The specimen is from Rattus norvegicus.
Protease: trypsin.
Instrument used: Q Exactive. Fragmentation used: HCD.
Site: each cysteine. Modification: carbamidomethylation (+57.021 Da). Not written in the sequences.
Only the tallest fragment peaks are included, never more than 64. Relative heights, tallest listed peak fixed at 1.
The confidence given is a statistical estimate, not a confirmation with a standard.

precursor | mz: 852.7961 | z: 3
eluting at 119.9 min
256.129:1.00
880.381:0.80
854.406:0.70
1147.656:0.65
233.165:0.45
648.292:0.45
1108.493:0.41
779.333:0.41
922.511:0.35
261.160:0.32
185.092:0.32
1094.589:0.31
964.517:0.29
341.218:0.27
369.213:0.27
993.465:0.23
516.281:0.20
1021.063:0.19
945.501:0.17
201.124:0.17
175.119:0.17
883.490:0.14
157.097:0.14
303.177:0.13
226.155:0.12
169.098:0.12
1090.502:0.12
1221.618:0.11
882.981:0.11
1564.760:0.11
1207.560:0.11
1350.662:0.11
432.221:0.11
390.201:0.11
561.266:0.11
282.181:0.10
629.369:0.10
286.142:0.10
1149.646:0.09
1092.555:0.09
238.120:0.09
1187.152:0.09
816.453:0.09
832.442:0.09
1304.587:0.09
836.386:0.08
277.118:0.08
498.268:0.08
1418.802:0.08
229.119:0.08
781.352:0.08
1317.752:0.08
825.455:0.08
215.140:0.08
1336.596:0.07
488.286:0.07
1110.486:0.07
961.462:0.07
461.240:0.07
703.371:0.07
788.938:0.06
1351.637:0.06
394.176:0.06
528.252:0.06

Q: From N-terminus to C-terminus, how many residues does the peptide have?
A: Its length is 24 residues.

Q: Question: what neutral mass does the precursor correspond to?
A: Neutral mass: 2555.366 Da; formula: (m/z − 1.00728) × 3.

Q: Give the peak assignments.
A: b3 = 256.129 | y10 = 1147.656 | y8 = 922.511 | b2 = 185.092 | y20(2+) = 1094.589 | y18(2+) = 964.517 | a4 = 341.218 | b4 = 369.213 | b5 = 516.281 | y19(2+) = 1021.063 | y1 = 175.119 | y17(2+) 13C = 883.490 | a2 = 157.097 | b12-H2O = 1221.618 | y17(2+) = 882.981 | internal-PAI = 282.181 | b6 = 629.369 | b3-H2O = 238.120 | b5-H2O = 498.268 | y13 = 1418.802 | y12 = 1317.752 | y7 = 825.455 | a5 = 488.286 | y15(2+) = 788.938 | y4 = 528.252

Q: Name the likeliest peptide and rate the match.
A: SPAIFIYTSGTTGLPKPAILSHER
Estimated confidence: 0.99

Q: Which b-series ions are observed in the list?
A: b2, b3, b4, b5 and b6.